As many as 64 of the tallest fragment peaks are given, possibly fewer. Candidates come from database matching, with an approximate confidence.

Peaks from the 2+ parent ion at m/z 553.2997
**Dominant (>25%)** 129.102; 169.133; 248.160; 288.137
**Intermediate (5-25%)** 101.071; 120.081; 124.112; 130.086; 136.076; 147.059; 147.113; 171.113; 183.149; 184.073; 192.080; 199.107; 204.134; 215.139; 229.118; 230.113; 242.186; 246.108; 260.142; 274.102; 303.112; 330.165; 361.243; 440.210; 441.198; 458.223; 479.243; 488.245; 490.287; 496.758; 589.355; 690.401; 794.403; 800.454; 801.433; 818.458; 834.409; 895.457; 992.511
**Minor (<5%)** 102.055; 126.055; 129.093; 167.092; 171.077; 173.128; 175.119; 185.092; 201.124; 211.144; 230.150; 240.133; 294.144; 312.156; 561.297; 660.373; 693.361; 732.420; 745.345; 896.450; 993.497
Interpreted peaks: 129.102: a1, 288.137: b2, 248.160: y2, 690.401: y6, 801.433: y7-NH3, 818.458: y7, 147.113: y1, 130.086: y1-NH3, 361.243: y3, 490.287: y4, 260.142: a2, 589.355: y5, 800.454: y7-H2O, 458.223: internal QTVE, 330.165: internal TVE, 229.118: internal VE, 230.113: internal QT, 215.139: internal IT, 101.071: immonium Q, 201.124: internal TV, 312.156: internal TVE-H2O, 173.128: internal TV-CO, 102.055: immonium E, 230.150: y2-H2O, 745.345: b6
Proposed sequence: (carb)-IMQTVEITK, probability 0.99
PTMs: carbamylation on the N-terminus; Formula: C47H84N12O16S; Cleavages seen: 7 of 8; Precursor neutral mass: 1104.585 Da; Order not shown by the fragments: I1-M2

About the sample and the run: The sample was prepared from Homo sapiens. Experimental condition: run type: fraction series; material: post-mortem brain tissue; clinical group: dementia; fraction: ERLIC fraction 03. Protease: trypsin. The fragmentation method was HCD.